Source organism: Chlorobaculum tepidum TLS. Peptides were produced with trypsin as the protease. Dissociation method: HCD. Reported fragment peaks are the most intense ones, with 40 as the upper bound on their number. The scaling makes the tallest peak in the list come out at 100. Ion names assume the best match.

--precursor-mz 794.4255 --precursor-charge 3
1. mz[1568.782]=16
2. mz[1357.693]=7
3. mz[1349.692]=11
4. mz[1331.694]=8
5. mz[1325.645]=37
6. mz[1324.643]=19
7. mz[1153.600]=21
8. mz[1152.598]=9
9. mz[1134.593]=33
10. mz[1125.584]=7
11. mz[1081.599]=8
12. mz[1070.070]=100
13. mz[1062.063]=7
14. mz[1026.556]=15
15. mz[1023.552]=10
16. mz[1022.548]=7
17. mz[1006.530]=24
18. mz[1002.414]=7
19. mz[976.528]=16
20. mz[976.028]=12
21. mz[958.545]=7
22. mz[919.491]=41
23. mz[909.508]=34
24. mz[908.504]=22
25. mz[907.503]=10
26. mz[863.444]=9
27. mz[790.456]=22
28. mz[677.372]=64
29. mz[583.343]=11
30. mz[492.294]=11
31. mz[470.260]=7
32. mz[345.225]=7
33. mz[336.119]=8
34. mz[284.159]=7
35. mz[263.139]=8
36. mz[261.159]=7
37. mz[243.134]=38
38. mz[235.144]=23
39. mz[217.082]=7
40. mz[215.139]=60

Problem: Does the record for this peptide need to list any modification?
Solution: No modification to report.

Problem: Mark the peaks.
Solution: 345.225 -> y3, 492.294 -> y4, 677.372 -> y6, 790.456 -> y7, 919.491 -> y8, 1006.530 -> y9, 1153.600 -> y10, 1357.693 -> y12, 1568.782 -> y14, 976.028 -> y17^2, 1026.556 -> y18^2, 1070.070 -> y19^2, 1134.593 -> y20^2, 243.134 -> b2, 1081.599 -> b10, 1125.584 -> y20-18^2, 215.139 -> a2, 217.082 -> int. ES, 976.528 -> y17^2 iso1

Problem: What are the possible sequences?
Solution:
1. IESTIIRPNGFFSEIGQFVAR, 0.99

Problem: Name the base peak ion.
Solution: The m/z 1070.070 peak is y19^2, meaning the last 19 residues (STIIRPNGFFSEIGQFVAR), charge 2+.

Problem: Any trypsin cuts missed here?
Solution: None present.

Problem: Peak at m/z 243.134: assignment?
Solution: The peak at m/z 243.134 is the ion b2, which here means the first 2 residues (IE), charge 1+.